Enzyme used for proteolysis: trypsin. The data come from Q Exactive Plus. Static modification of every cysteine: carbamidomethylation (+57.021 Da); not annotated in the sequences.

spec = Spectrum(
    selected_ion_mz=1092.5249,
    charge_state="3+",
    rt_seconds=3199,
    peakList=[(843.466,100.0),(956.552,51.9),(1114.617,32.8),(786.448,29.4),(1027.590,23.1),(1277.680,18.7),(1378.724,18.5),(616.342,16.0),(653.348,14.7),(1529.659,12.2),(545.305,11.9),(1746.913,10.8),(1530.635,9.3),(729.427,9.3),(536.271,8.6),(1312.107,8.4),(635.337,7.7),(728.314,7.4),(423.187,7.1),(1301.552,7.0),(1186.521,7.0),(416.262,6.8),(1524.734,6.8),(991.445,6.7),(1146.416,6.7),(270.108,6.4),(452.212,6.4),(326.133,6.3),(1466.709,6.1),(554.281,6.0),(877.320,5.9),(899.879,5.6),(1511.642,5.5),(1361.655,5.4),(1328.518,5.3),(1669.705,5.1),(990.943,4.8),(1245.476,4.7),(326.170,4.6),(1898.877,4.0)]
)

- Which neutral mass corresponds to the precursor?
  3274.553 Da [(m/z − 1.00728) × 3].

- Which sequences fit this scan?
  EVDPLVYNMSHEDPGDVTYSAIGGLAEQIR, 99%

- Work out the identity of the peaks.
  internal-DPG (270.108); b3-H2O (326.133); internal-DPL (326.170); y3 (416.262); b4-H2O (423.187); b5-H2O (536.271); y4 (545.305); b5 (554.281); y5 (616.342); b6-H2O (635.337); b6 (653.348); y6 (729.427); y7 (786.448); y8 (843.466); b16++ (899.879); y9 (956.552); b18-H2O++ (990.943); b18-H2O++ iso1 (991.445); y10 (1027.590); y11 (1114.617); y12 (1277.680); y24++ (1312.107); y25++ (1361.655); y13 (1378.724); y27++ (1466.709); b13-H2O (1511.642); b13 (1529.659); y17 (1746.913)

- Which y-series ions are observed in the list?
  y3, y4, y5, y6, y7, y8, y9, y10, y11, y12, y13, y17, y24, y25 and y27.

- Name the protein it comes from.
  AAA+ ATPase domain-containing protein (NEZAVI_LOCUS6399, A0A9P0H6L8), residues 120 to 149.